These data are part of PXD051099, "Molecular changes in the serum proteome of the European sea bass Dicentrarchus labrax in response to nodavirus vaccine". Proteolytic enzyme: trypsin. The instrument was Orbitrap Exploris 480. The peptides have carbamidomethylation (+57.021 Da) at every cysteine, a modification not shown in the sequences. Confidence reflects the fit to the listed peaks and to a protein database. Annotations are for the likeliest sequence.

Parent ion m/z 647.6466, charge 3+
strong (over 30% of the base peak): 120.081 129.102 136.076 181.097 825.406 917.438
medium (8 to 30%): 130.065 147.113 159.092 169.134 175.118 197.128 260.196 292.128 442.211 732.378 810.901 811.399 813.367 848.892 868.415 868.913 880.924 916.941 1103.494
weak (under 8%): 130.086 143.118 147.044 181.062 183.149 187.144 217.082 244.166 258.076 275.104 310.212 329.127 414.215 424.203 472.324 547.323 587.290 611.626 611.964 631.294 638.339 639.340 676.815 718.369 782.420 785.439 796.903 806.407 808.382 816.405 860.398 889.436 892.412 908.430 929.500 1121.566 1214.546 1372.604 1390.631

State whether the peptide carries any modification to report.
Modifications to report: none.

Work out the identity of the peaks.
[(136.076, "imm(Y)"), (825.406, "y14++"), (129.102, "y1-H2O"), (917.438, "b7"), (120.081, "imm(F)"), (880.924, "y15-NH3++"), (147.113, "y1"), (732.378, "y12++"), (292.128, "b2"), (260.196, "y2"), (159.092, "imm(W)"), (130.086, "y1-NH3"), (547.323, "y4"), (889.436, "y15++"), (639.340, "y11++"), (275.104, "b2-NH3"), (1121.566, "y10"), (806.407, "y7"), (631.294, "b11-H2O++"), (816.405, "y14-H2O++"), (796.903, "y13++")]

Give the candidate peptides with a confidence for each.
1. YQGEWRPAFGSDWTLK | 99%

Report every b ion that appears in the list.
b2 and b7.

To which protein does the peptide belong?
SRCR domain-containing protein (A0A8P4KE18), residues 59 to 74.